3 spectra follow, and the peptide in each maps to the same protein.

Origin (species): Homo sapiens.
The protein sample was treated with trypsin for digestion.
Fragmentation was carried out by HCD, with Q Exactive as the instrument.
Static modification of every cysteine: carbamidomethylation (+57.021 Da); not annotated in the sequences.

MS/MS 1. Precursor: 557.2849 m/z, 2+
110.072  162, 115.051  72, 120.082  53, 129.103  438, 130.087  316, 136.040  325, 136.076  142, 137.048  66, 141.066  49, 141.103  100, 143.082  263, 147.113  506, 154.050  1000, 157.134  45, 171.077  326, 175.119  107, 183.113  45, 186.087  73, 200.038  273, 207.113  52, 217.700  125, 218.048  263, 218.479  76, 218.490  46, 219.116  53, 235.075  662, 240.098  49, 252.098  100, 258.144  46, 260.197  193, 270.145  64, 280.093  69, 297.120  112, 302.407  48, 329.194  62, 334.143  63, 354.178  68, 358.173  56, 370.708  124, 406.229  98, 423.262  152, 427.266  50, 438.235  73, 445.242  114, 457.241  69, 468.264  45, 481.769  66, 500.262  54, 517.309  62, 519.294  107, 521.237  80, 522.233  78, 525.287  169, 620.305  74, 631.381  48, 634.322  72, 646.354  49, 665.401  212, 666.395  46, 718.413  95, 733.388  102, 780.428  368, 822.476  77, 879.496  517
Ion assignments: y1-H2O (129.103); y1-NH3 (130.087); imm Y (136.076); y1 (147.113); b2-CH4SO (171.077); b2 (235.075); y2 (260.197); b3-CH4SO (270.145); b3 (334.143); y3 (423.262); internal VDK[GG] (457.241); internal K[GG]YL (519.294); internal DK[GG]Y (521.237); precursor-CH4SO^2 (525.287); internal VDK[GG]Y (620.305); internal DK[GG]YL (634.322); y4 (665.401); y5 (780.428); y6 (879.496)
What it could be: {"SM[Oxidation]VDK[GG]YLK": "99%"}

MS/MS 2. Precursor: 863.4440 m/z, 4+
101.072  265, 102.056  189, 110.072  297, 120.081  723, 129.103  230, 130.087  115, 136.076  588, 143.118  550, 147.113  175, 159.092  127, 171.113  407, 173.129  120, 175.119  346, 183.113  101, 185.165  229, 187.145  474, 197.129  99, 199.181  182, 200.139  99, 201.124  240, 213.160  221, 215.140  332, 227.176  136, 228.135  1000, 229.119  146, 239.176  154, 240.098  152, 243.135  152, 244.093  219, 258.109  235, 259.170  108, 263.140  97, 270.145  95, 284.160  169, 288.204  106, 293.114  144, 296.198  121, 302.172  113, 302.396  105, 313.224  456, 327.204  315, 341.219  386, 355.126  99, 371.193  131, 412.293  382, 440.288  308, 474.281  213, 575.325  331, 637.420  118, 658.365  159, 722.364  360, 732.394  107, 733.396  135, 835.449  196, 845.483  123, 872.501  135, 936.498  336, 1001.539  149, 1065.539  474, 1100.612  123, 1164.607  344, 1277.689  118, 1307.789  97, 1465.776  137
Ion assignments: imm Q (101.072); imm E (102.056); imm Y (136.076); a2 (143.118); b2 (171.113); y1 (175.119); internal LV-CO (185.165); internal TL-CO (187.145); internal TL-H2O (197.129); a3 (200.139); internal VE-CO (201.124); internal LV (213.160); internal TL (215.140); b3 (228.135); internal VE (229.119); internal EQ-H2O (240.098); internal EL (243.135); internal NE (244.093); internal EQ (258.109); internal VY (263.140); internal STL-H2O (284.160); internal YE (293.114); internal STL (302.172); a4 (313.224); b4 (341.219); internal QEL (371.193); a5 (412.293); b5 (440.288); y3 (474.281); y4 (575.325); y5-CH4SO (658.365); y5 (722.364); b7 (732.394); y12^2 (733.396); y6 (835.449); b8 (845.483); y7-CH4SO (872.501); y7 (936.498); y8-CH4SO (1001.539); y8 (1065.539); y9-CH4SO (1100.612); y9 (1164.607); y10 (1277.689); y12 (1465.776)
What it could be: {"GLGLVYELGNEQDQQELVSTLVETLM[Oxidation]TGK[GG]R": "99%"}

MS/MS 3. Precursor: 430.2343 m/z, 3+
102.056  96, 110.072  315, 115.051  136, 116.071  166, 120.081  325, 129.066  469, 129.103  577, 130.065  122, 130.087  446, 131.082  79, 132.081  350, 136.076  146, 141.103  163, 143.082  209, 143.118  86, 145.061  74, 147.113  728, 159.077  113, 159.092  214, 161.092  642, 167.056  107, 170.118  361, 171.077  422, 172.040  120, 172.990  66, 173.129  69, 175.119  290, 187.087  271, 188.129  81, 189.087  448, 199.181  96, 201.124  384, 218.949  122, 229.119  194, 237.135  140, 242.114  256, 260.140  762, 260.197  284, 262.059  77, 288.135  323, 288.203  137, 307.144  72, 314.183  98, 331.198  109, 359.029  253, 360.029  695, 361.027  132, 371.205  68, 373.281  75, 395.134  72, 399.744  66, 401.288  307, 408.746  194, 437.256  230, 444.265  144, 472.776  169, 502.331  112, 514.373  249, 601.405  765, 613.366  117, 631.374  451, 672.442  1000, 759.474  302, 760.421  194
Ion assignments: imm E (102.056); y1-H2O (129.103); y1-NH3 (130.087); y1 (147.113); imm W (159.092); a2 (260.140); y2 (260.197); b2 (288.135); internal AGK[GG] (371.205); y3 (373.281); y6^2 (437.256)
What it could be: {"TWAGK[GG]EELLK": "99%"}
Probably mixed in: TSASIILR (2+), giving y1 (175.119); b2 (189.087); y2 (288.203); y3 (401.288); y4 (514.373); y5 (601.405); y6 (672.442); y7 (759.474)

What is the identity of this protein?
Proteasome adapter and scaffold protein ECM29 (ECPAS, Q5VYK3).